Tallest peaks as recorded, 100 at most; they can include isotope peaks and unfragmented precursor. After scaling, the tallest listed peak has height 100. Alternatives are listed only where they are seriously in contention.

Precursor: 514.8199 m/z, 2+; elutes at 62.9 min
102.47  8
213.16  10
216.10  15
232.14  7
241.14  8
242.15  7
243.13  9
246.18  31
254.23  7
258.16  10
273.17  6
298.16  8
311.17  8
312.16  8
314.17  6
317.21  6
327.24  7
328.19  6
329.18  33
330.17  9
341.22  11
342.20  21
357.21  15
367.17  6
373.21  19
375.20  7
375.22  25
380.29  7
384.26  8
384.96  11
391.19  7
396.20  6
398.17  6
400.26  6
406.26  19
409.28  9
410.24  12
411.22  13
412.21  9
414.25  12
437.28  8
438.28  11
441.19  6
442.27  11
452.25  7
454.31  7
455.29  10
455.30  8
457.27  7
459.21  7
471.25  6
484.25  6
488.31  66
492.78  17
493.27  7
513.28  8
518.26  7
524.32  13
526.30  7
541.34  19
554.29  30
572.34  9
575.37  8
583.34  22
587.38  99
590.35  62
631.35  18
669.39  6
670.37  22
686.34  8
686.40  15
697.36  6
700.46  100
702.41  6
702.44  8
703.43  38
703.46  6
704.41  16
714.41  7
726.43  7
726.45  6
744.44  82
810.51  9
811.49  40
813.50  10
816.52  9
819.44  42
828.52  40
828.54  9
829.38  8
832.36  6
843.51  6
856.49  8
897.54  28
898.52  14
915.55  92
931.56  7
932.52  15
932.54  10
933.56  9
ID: ISQLVLEVK [99%]
Calculated mass: 1027.6277 Da; Protein match: Alcohol dehydrogenase 4 (adh4, Q09669); Protein positions: 366-374; Precursor neutral mass: 1027.625 Da; Order taken from the database: V8-K9
Fragment annotation: 700.46 = y6; 587.38 = y5; 915.55 = y8; 488.31 = y4; 828.52 = y7; 811.49 = y7-17; 329.18 = b3; 246.18 = y2; 897.54 = y8-18; 375.22 = y3; 342.20 = internal-VLE; 357.21 = y3-18; 216.10 = internal-SQ; 898.52 = y8-17; 524.32 = b5-17; 442.27 = b4; 341.22 = internal-QLV; 455.29 = internal-LVLE; 810.51 = y7-18; 243.13 = internal-LE; 312.16 = b3-17; 311.17 = b3-18; 242.15 = internal-QL

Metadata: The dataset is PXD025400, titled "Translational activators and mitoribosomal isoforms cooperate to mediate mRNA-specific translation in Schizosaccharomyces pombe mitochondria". Taxonomy: Schizosaccharomyces pombe 927. Conditions of this sample: material: mitochondria; extract: anti-cMyc immunoprecipitate. Digestion of the proteins employed trypsin. Source instrument: timsTOF Pro.